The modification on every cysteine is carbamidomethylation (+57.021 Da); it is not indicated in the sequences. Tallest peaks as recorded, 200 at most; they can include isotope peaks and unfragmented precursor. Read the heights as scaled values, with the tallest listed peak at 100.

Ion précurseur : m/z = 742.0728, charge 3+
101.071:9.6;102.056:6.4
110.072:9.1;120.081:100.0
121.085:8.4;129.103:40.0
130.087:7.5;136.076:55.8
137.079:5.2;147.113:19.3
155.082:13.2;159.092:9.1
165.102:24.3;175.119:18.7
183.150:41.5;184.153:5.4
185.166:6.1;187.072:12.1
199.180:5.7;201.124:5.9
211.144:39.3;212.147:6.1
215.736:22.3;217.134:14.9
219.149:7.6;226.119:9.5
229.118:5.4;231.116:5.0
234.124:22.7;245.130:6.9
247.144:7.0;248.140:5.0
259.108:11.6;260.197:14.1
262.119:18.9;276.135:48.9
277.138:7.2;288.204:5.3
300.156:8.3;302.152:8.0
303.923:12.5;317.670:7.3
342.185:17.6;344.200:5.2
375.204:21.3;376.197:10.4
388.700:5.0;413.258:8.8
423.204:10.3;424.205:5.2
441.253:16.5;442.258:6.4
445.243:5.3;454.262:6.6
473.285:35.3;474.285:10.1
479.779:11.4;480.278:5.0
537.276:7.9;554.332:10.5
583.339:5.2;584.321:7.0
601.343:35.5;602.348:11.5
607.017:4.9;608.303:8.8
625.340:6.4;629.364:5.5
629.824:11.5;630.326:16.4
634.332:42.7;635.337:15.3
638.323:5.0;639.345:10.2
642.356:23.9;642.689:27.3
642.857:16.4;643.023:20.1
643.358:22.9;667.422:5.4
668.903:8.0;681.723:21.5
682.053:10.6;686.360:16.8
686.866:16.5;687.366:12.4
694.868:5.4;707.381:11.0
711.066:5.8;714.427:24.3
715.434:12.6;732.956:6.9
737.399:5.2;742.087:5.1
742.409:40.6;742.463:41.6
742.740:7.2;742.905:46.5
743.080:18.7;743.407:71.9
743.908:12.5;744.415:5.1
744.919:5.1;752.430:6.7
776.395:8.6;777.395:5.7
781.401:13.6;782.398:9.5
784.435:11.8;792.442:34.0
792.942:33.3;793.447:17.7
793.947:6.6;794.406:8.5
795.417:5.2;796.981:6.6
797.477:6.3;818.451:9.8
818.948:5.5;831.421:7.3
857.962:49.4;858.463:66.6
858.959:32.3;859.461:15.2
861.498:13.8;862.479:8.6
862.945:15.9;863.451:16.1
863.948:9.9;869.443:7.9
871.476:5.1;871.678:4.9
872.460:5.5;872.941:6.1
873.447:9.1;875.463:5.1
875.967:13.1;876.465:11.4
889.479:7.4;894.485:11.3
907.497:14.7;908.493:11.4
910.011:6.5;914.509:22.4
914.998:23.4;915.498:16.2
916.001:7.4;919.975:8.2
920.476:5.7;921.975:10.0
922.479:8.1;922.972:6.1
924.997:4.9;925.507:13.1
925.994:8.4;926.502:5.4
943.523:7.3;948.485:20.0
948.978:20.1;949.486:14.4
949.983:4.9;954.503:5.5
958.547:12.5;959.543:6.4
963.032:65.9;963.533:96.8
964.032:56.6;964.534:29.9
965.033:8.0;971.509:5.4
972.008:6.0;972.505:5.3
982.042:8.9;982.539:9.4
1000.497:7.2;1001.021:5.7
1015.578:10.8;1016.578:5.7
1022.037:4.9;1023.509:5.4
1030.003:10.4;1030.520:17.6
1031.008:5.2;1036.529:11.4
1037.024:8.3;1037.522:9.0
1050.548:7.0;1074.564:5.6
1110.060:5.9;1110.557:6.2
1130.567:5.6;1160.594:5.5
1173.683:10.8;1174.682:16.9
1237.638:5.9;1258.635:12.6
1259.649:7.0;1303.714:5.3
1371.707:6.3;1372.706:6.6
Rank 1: ADIPLMVIIGEQERNEGVIK
Certainty: strong
Not ruled out: n/a
Chemical formula: C97H166N26O31S
Calculated mass: 2223.1933 Da
Precursor mass error: +1.5 ppm
Matched intensity: 29%
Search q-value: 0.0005
From protein: Histidine--tRNA ligase, mitochondrial (Hars2, Q99KK9)
Protein's organism: Mus musculus
Ion assignments: 147.113 -> y1; 260.197 -> y2; 1258.635 -> y11; 629.824 -> y11^2+; 686.360 -> y12^2+; 792.442 -> y14^2+; 857.962 -> y15^2+; 914.509 -> y16^2+; 963.032 -> y17^2+; 642.356 -> y17^3+; 187.072 -> b2; 300.156 -> b3; 129.103 -> y1-H2O; 130.087 -> y1-NH3; 101.071 -> imm. Q; 102.056 -> imm. E; 630.326 -> y11^2+ 13C; 642.689 -> y17^3+ 13C; 643.023 -> y17^3+ 13C2; 643.358 -> y17^3+ 13C3; 686.866 -> y12^2+ 13C; 687.366 -> y12^2+ 13C2; 792.942 -> y14^2+ 13C; 793.447 -> y14^2+ 13C2; 793.947 -> y14^2+ 13C3; 858.463 -> y15^2+ 13C; 858.959 -> y15^2+ 13C2; 859.461 -> y15^2+ 13C3; 963.533 -> y17^2+ 13C; 964.032 -> y17^2+ 13C2; 964.534 -> y17^2+ 13C3; 1259.649 -> y11 13C
Further peaks fit a co-eluting peptide: FQFVEVPGNHYIHMNKPQVVAGVVGPFLQGLQR (5+, m/z 742.00): 175.119 -> y1; 276.135 -> b2; 423.204 -> b3; 473.285 -> y4; 601.343 -> y5; 714.427 -> y6; 861.498 -> y7; 958.547 -> y8

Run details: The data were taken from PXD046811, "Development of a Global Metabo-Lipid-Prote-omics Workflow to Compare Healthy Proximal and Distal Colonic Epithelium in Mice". The sample under study is from Mus musculus. Experimental condition: genotype: wild type; health: healthy. Digestion protease: trypsin. Measured on Q Exactive HF-X (HCD).